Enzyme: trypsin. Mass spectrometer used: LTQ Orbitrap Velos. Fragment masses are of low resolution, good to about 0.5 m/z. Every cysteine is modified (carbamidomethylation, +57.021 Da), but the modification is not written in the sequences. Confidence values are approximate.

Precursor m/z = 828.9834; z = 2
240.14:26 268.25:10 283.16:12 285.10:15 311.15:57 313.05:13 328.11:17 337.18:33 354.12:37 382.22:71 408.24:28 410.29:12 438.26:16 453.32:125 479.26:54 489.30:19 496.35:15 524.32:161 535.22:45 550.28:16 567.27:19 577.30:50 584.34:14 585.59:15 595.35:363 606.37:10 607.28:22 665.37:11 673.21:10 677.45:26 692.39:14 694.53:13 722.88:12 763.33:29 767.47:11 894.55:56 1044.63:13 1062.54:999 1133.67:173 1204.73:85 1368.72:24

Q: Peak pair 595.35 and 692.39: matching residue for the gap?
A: The peaks are 97.04 apart, matching proline (P) with residue mass 97.05.

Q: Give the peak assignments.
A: 584.34 (y6) | 894.55 (y10) | 1062.54 (y12 +PA) | 1133.67 (y13 +A) | 1204.73 (y14 +A) | 311.15 (b4) | 382.22 (b5 +A) | 453.32 (b6 +A) | 524.32 (b7 +A) | 595.35 (b8 +A) | 692.39 (b9 +P) | 763.33 (b10 +A) | 1368.72 (b17) | 577.30 (b8-H2O) | 354.12 (a5)

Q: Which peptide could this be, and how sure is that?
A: AAAPAAAAPAAPAAPVVAAK, 0.99

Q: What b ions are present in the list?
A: b4, b5, b6, b7, b8, b9, b10 and b17.

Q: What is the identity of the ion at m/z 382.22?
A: m/z 382.22 corresponds to b5, i.e. the first 5 residues (AAAPA), charge 1+.